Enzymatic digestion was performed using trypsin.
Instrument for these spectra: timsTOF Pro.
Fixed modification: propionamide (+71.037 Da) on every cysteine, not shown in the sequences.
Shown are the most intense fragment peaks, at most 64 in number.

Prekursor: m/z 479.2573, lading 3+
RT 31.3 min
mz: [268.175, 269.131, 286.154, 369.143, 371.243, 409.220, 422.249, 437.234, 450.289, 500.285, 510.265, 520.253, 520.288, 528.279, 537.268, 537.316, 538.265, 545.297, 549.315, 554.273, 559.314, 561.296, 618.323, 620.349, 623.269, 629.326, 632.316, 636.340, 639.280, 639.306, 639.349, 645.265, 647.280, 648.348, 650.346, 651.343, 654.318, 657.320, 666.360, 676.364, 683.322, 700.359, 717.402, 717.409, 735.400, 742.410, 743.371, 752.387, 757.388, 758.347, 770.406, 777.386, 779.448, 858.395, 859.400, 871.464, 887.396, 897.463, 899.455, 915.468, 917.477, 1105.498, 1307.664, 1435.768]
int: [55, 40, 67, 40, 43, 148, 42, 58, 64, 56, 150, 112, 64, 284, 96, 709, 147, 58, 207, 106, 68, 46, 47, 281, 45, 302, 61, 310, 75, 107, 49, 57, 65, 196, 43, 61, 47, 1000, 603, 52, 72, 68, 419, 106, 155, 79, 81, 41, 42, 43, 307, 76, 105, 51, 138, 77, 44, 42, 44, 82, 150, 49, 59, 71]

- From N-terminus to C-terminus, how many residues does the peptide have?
  The peptide is 11 residues long.

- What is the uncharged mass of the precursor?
  It is 1434.750 Da, since (m/z − 1.00728) × 3 gives that value.

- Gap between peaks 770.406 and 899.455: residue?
  A difference of 129.049 is observed; it matches glutamate (E), residue mass 129.043.

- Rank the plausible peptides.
  ERLEEIESFRK (very strong)

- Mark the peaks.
  y3	450.289
y4	537.316
y5	666.360
y6	779.448
b2	286.154
b4	528.279
b5	657.320
b6	770.406
b7	899.455
y4-NH3	520.288
y5-H2O	648.348
b4-H2O	510.265
b5-H2O	639.306
b6-H2O	752.387
a3	371.243
a4	500.285
a5	629.326
a6	742.410
p	1435.768
ESFR internal	520.253